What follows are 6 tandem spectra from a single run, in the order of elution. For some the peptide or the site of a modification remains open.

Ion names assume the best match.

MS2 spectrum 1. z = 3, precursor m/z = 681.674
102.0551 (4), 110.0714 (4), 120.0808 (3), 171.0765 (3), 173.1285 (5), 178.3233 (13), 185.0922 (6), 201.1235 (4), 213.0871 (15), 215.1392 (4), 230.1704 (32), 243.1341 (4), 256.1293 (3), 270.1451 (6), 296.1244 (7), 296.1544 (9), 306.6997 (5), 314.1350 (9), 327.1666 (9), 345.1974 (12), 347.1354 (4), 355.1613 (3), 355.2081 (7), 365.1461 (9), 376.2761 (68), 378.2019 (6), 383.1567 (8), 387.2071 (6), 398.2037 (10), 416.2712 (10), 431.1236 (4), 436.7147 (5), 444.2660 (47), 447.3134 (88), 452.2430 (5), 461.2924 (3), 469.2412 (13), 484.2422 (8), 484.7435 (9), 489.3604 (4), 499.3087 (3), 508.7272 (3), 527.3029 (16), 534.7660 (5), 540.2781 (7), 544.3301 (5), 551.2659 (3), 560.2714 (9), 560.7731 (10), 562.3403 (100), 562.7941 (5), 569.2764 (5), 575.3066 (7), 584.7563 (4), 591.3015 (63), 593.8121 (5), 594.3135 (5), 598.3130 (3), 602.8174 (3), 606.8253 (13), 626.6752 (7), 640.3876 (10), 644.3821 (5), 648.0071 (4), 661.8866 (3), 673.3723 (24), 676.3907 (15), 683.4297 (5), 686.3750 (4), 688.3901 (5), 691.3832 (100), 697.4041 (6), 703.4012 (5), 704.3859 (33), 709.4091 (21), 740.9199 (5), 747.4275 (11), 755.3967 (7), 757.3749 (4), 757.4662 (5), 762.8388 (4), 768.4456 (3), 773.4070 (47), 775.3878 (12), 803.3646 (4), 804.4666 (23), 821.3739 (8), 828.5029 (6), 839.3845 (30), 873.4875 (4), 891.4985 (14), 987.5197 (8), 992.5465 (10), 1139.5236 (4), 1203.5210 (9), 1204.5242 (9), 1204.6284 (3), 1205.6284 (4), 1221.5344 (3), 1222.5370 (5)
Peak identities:
mz,ion
376.2761,y1
447.3134,y2
562.3403,y3
691.3832,y4
804.4666,y5
891.4985,y6
992.5465,y7
1204.6284,y9
602.8174,y9(2+)
345.1974,b1
444.2660,b2
575.3066,b3
688.3901,b4
544.3301,y3-H2O
673.3723,y4-H2O
873.4875,y6-H2O
593.8121,y9-H2O(2+)
416.2712,a2
173.1285,internal SL-CO
185.0922,internal PD-CO
201.1235,internal SL
213.0871,internal PD
215.1392,internal LE-CO
243.1341,internal LE
296.1244,internal PDT-H2O
314.1350,internal PDT
102.0551,imm E
230.1704,cleaved tag
594.3135,y9-H2O(2+) iso1
1205.6284,y9 iso1
Putative IDs:
  (tmt)-DVMIC(mmts)PDTSLEDAK(tmt) at M+2 (99%)
Modifications: a TMT 6/10/11-plex tag on the N-terminus, methylthio (MMTS) blocking on C5 and a TMT 6/10/11-plex tag on K14; Matched intensity: 51%; Source protein: Parkinson disease protein 7 homolog (Park7, Q99LX0)

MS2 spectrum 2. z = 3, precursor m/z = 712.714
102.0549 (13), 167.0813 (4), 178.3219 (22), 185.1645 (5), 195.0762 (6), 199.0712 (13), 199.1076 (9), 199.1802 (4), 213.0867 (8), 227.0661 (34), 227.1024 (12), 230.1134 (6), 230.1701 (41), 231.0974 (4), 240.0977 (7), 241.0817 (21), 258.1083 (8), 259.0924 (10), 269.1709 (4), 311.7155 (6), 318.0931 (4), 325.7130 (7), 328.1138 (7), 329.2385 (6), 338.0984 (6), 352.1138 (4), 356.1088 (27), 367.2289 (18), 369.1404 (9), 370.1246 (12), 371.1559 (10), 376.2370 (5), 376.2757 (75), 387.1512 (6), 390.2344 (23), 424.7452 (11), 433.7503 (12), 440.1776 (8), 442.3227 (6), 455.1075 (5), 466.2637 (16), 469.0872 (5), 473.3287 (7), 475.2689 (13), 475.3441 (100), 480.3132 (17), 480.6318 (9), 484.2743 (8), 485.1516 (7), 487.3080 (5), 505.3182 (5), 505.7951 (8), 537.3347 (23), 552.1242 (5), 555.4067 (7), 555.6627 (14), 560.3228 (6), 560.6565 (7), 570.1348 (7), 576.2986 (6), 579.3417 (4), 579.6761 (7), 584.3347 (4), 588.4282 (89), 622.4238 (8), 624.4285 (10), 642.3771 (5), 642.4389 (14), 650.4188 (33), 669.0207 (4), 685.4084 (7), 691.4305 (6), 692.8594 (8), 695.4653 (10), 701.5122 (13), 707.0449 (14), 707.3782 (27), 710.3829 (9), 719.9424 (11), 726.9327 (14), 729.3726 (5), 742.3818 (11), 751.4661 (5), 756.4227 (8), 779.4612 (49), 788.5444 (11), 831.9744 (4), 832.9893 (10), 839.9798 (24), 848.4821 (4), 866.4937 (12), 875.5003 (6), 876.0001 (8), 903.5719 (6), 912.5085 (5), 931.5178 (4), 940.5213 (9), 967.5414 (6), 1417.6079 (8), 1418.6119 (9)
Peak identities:
mz,ion
376.2757,y1
475.3441,y2
588.4282,y3
701.5122,y4
788.5444,y5
903.5719,y6
367.2289,b1
480.3132,b2
537.3347,b3
269.1709,b3(2+)
650.4188,b4
325.7130,b4(2+)
779.4612,b5
390.2344,b5(2+)
866.4937,b6
433.7503,b6(2+)
967.5414,b7
484.2743,b7(2+)
848.4821,b6-H2O
424.7452,b6-H2O(2+)
475.2689,b7-H2O(2+)
622.4238,a4
751.4661,a5
318.0931,internal DDS
102.0549,imm E
230.1701,cleaved tag
Putative IDs:
  (tmt)-HLGLESTC(mmts)DDSIIVK(tmt) at M+2 (99%)
Modifications: a TMT 6/10/11-plex tag on the N-terminus, methylthio (MMTS) blocking on C8 and a TMT 6/10/11-plex tag on K15; Matched intensity: 48%; Source protein: Hexokinase-2 (Hk2, O08528)

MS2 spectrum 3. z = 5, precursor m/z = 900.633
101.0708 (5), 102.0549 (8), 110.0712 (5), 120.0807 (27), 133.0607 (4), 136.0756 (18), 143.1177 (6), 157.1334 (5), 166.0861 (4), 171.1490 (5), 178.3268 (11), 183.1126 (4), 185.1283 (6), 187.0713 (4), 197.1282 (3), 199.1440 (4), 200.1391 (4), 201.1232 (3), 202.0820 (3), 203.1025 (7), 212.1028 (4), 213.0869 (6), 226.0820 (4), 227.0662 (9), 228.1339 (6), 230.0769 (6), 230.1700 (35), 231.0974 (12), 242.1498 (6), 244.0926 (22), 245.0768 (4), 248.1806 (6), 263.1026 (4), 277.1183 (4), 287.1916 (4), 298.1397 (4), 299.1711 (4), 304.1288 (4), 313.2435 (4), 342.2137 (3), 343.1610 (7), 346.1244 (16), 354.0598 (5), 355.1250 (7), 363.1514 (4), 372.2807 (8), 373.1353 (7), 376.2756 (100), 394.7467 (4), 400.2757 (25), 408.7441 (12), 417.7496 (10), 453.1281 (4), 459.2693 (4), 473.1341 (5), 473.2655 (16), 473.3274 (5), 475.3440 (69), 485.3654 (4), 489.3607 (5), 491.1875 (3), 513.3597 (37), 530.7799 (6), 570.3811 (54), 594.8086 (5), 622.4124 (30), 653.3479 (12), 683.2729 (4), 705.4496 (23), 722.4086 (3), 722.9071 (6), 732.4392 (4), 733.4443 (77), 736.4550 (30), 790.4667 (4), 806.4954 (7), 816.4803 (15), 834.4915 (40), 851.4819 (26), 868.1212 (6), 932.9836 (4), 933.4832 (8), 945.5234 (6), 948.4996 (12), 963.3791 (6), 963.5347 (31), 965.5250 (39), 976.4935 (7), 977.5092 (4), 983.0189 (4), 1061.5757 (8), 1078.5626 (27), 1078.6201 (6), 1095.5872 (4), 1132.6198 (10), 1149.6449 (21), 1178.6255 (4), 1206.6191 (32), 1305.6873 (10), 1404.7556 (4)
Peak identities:
mz,ion
376.2756,y1
475.3440,y2
622.4124,y3
736.4550,y4
851.4819,y5
965.5250,y6
1149.6449,y8
287.1916,b1
400.2757,b2
513.3597,b3
570.3811,b4
733.4443,b5
834.4915,b6
963.5347,b7
1078.5626,b8
1206.6191,b9
1305.6873,b10
1404.7556,b11
948.4996,y6-NH3
1061.5757,y7-NH3
1132.6198,y8-NH3
932.9836,y16-NH3(2+)
976.4935,y17-NH3(2+)
816.4803,b6-H2O
945.5234,b7-H2O
372.2807,a2
485.3654,a3
705.4496,a5
806.4954,a6
1178.6255,a9
157.1334,internal IA-CO
171.1490,internal VV-CO
185.1283,internal IA
187.0713,internal DA
199.1440,internal VV
200.1391,internal QV-CO
202.0820,internal NS
203.1025,internal TE-CO
213.0869,internal TE-H2O
227.0662,internal ED-H2O
228.1339,internal QV
230.0769,internal ND
231.0974,internal TE
242.1498,internal AGI
244.0926,internal DQ
245.0768,internal ED
263.1026,internal DF
299.1711,internal ALN
343.1610,internal DQV
346.1244,internal TED
355.1250,internal EDQ-H2O
373.1353,internal EDQ
491.1875,internal NDNF
101.0708,imm Q
102.0549,imm E
110.0712,imm H
120.0807,imm F
136.0756,imm Y
230.1700,cleaved tag
933.4832,y16-NH3(2+) iso1
Putative IDs:
  (tmt)-GILGYTEDQVVSC(mmts)DFNSNSHSSTFDAGAGIALNDNFVK(tmt) at M+2 (55%)
  (tmt)-GILGYTEDQVVSC(mmts)DFN(deam)SNSHSSTFDAGAGIALNDNFVK(tmt) at M+1 (20%)
  (tmt)-GILGYTEDQVVSC(mmts)DFNSN(deam)SHSSTFDAGAGIALNDNFVK(tmt) at M+1 (20%)
A deamidated peptide is hard to tell from a heavier isotope of the unmodified one.

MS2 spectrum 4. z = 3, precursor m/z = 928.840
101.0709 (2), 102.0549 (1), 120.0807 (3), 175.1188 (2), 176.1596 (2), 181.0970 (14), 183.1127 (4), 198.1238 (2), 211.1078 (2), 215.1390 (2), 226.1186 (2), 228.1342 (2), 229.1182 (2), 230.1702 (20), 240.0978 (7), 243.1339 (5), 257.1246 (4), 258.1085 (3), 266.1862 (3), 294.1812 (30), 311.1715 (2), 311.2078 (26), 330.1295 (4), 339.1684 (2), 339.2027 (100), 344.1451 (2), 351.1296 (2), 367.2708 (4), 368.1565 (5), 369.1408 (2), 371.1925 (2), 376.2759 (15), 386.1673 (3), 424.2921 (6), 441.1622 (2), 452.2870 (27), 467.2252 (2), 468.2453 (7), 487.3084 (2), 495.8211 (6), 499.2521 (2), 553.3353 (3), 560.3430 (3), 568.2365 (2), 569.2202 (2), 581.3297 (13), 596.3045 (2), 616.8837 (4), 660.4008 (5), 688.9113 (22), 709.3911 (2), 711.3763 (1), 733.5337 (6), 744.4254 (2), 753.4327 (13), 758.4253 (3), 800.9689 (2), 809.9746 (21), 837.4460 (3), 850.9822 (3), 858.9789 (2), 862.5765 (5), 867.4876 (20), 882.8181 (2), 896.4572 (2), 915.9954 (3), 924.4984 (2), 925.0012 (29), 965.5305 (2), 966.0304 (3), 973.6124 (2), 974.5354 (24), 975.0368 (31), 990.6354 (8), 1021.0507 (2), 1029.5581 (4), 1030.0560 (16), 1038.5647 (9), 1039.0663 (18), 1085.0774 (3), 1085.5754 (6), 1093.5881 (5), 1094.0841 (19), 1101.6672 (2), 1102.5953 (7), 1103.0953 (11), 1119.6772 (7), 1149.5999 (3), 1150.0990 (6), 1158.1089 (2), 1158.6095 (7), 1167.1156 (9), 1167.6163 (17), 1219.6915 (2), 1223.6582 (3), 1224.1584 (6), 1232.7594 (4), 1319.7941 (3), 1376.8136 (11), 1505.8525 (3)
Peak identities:
mz,ion
376.2759,y1
733.5337,y2
367.2708,y2(2+)
862.5765,y3
990.6354,y4
495.8211,y4(2+)
1119.6772,y5
560.3430,y5(2+)
1232.7594,y6
616.8837,y6(2+)
1319.7941,y7
660.4008,y7(2+)
973.6124,y4-NH3
487.3084,y4-NH3(2+)
1101.6672,y5-H2O
1167.6163,b8-NH3
101.0709,imm Q
102.0549,imm E
230.1702,cleaved tag
Putative IDs:
  (tmt)-LEQQVEDLEC(mmts)SLEQEK(tmt)K(tmt) at M+3 (80%)

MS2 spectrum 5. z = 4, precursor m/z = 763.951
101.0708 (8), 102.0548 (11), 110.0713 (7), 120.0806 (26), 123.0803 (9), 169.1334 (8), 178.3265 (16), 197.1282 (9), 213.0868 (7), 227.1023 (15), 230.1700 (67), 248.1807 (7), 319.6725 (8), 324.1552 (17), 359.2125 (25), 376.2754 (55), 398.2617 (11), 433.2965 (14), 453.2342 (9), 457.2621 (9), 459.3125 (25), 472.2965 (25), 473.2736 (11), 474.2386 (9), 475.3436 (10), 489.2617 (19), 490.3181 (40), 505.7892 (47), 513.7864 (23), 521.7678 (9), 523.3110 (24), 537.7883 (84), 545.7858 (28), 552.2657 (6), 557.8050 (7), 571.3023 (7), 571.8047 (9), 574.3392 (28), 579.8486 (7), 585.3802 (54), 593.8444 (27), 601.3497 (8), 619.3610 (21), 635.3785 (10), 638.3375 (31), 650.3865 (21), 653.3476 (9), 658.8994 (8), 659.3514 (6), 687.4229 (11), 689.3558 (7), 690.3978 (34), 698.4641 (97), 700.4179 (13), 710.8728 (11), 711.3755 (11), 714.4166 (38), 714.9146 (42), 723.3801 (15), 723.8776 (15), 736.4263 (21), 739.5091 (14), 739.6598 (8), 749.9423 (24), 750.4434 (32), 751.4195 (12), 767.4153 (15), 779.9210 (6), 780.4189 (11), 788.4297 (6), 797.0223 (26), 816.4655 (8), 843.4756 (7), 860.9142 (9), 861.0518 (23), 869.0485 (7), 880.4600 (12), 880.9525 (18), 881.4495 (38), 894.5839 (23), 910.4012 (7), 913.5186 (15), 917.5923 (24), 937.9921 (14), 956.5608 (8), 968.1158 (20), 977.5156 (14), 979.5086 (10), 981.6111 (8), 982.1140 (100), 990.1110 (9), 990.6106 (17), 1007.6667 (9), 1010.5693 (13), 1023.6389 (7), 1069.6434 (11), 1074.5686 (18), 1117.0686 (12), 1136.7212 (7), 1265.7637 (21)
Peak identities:
mz,ion
376.2754,y1
767.4153,y4
545.7858,y7(2+)
359.2125,b1
472.2965,b2
585.3802,b3
698.4641,b4
894.5839,b6
1007.6667,b7
739.5091,b9(2+)
797.0223,b10(2+)
861.0518,b11(2+)
917.5923,b12(2+)
982.1140,b13(2+)
324.1552,internal EPP
552.2657,internal PPEID
601.3497,internal K(tmt)DQ
101.0708,imm Q
102.0548,imm E
230.1700,cleaved tag
Putative IDs:
  (tmt)-ELLLPVLIK(tmt)DQLEPPEIDM(diox)K(tmt) (85%)
Modifications: a TMT 6/10/11-plex tag on the N-terminus, a TMT 6/10/11-plex tag on K9, dioxidation on M19 and a TMT 6/10/11-plex tag on K20; Matched intensity: 33%; Source protein: Titin (Ttn, A2ASS6)

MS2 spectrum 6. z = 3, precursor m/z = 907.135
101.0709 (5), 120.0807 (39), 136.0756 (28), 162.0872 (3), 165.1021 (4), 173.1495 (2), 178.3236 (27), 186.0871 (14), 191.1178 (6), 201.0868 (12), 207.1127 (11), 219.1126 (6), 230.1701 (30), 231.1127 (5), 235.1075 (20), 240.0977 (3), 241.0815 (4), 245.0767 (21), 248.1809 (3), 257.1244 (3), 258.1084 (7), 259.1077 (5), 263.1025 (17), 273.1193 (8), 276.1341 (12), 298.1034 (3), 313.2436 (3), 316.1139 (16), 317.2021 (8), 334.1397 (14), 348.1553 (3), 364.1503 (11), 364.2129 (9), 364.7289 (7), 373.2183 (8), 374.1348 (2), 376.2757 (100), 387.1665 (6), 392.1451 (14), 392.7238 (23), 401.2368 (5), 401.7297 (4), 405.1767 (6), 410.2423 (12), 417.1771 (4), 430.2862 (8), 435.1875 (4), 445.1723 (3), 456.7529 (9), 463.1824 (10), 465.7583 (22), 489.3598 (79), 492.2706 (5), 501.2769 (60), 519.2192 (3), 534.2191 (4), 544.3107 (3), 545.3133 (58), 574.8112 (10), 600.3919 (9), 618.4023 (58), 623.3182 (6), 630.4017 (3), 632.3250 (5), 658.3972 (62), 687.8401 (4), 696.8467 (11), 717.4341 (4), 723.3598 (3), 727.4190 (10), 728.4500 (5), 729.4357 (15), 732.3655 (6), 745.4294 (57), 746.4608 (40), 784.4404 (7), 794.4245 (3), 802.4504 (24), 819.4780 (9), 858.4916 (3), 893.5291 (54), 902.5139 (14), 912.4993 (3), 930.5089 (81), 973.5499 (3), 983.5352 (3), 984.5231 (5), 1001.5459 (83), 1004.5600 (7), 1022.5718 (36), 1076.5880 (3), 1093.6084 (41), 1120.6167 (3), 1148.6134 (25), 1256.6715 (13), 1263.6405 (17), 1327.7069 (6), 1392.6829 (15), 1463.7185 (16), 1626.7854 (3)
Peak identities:
mz,ion
376.2757,y1
489.3598,y2
618.4023,y3
746.4608,y4
893.5291,y5
1022.5718,y6
1093.6084,y7
1256.6715,y8
1327.7069,y9
317.2021,b1
430.2862,b2
545.3133,b3
658.3972,b4
745.4294,b5
802.4504,b6
930.5089,b7
1001.5459,b8
1148.6134,b9
1263.6405,b10
1392.6829,b11
1463.7185,b12
1626.7854,b13
600.3919,y3-H2O
728.4500,y4-H2O
729.4357,y4-NH3
1004.5600,y6-H2O
1076.5880,y7-NH3
727.4190,b5-H2O
784.4404,b6-H2O
912.4993,b7-H2O
983.5352,b8-H2O
984.5231,b8-NH3
630.4017,a4
717.4341,a5
902.5139,a7
973.5499,a8
1120.6167,a9
186.0871,internal GQ
191.1178,internal AF-CO
201.0868,internal EA
207.1127,internal AY-CO
219.1126,internal AF
235.1075,internal AY
245.0767,internal DE
257.1244,internal GQA
258.1084,internal QQ(deam)
263.1025,internal FD
273.1193,internal SGQ
276.1341,internal FQ
298.1034,internal DEA-H2O
316.1139,internal DEA
334.1397,internal AFD
348.1553,internal AEF
364.1503,internal EAY
374.1348,internal FDE-H2O
387.1665,internal EFQ-H2O
392.1451,internal FDE
405.1767,internal EFQ
435.1875,internal EAYA
463.1824,internal AFDE
534.2191,internal EFQQ(deam)
101.0709,imm Q
120.0807,imm F
136.0756,imm Y
230.1701,cleaved tag
Putative IDs:
  (tmt)-SLDLSGQAFDEAYAEFQQ(deam)LK(tmt) (99%)
Modifications: a TMT 6/10/11-plex tag on the N-terminus, deamidation on Q18 and a TMT 6/10/11-plex tag on K20; Matched intensity: 82%; Source protein: Myomesin 2 (Myom2, Q14BI5)

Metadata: The sample derives from Mus musculus. The sample: strain: C57BL/6J; material: quadriceps muscle; extract: TiO2 phosphopeptide enrichment (acetyl-lysine flow-through); sex: male; mixed groups: young, aged, aged + Corylin, pooled reference. Enzyme: trypsin. Instrument: Orbitrap Fusion Lumos.